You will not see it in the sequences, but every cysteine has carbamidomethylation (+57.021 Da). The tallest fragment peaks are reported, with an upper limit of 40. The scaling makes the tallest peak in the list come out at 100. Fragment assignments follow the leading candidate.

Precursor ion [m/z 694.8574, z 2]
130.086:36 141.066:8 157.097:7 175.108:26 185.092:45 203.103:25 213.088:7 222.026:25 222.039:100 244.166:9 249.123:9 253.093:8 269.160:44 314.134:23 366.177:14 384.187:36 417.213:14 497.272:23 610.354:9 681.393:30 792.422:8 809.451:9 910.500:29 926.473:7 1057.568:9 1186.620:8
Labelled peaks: {"269.160": "y2 +HL", "384.187": "y3 +D", "497.272": "y4 +I", "610.354": "y5 +I", "681.393": "y6 +A", "809.451": "y7 +Q", "910.500": "y8 +T", "1057.568": "y9 +F", "1186.620": "y10 +E", "203.103": "b2 +TT", "366.177": "y3-H2O", "792.422": "y7-NH3", "185.092": "b2-H2O", "314.134": "b3-H2O", "175.108": "a2", "249.123": "internal FT", "253.093": "internal DH"}
Candidates:
* TTEFTQAIIDHL [near certain]
Mods: none | Theoretical neutral mass: 1387.6983 Da | Bond coverage: 9 of 11 | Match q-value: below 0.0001 | Source protein: Isopropylmalate dehydrogenase-like domain-containing protein (KK1_013309, A0A151TIX6) | Species: Cajanus cajan | Precursor neutral mass: 1387.700 Da | Order not shown by the fragments: H11-L12

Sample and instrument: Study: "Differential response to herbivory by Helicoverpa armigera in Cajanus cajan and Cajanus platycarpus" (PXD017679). Material from Cajanus cajan was analysed. The sample: material: leaf. Digestion enzyme: trypsin. The data come from Q Exactive HF.